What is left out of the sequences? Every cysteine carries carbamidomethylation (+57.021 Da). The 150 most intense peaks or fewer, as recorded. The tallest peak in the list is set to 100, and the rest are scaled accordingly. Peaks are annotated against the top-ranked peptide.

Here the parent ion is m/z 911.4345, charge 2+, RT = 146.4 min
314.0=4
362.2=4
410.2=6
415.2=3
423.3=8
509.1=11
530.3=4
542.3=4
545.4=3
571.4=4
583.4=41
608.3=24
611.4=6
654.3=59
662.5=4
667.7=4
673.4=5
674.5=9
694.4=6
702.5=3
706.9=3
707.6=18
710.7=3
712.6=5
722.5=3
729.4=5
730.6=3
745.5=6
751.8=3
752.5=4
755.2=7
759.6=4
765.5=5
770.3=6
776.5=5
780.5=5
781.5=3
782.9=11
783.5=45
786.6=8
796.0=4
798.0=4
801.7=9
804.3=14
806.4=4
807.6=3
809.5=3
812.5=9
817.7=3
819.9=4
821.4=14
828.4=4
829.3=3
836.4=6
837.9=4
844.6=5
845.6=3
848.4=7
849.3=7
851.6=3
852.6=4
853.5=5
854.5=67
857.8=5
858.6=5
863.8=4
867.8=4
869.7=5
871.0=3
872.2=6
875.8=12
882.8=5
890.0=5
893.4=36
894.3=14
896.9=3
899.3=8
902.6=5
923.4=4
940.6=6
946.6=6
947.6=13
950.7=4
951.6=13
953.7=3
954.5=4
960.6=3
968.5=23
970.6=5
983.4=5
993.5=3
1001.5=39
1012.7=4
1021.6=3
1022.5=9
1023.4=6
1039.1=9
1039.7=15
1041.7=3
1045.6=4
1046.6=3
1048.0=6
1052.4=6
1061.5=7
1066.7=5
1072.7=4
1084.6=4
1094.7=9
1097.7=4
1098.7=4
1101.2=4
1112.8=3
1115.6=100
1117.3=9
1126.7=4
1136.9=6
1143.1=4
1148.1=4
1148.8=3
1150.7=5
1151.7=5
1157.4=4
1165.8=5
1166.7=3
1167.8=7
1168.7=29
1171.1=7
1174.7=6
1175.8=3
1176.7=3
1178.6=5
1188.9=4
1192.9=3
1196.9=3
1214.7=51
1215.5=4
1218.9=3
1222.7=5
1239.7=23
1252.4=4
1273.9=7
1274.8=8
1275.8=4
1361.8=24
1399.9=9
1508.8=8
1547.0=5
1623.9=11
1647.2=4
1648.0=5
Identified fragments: 423.3 = y3, 583.4 = y4, 654.3 = y5, 783.5 = y6, 854.5 = y7, 1001.5 = y8, 1115.6 = y9, 1214.7 = y10, 1361.8 = y11, 1508.8 = y12, 1623.9 = y13, 812.5 = y13^2, 608.3 = b5, 707.6 = b6, 821.4 = b7, 968.5 = b8, 1039.7 = b9, 1168.7 = b10, 1239.7 = b11, 1399.9 = b12, 1648.0 = b14, 951.6 = b8-NH3, 1021.6 = b9-H2O, 1022.5 = b9-NH3, 1150.7 = b10-H2O, 1222.7 = b11-NH3, 1023.4 = b9-NH3 13C, 1215.5 = y10 13C
Rank 1: VVDFFVNFAEACFTR (99%)
Modifications: only the fixed ones
Elemental formula: C85H120N20O23S
Calculated mass: 1820.8556 Da
Precursor mass error: -0.6 ppm
Intensity explained: 51%
Cleavages seen: 12 of 14
Source protein: Aryl-phospho-beta-D-glucosidase BglA (bglA, P42973)
Order not shown by the fragments: F13-T14

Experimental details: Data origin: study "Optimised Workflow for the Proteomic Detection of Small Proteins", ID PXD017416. The biological material was derived from Bacillus subtilis subsp. subtilis str. 168. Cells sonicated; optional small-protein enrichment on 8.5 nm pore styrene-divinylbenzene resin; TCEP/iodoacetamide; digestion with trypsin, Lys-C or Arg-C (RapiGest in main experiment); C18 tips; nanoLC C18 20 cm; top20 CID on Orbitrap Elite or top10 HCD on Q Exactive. Cleavage enzyme: trypsin. Peptide fragmentation: CID. MS2 resolution: low (0.5 m/z tolerance).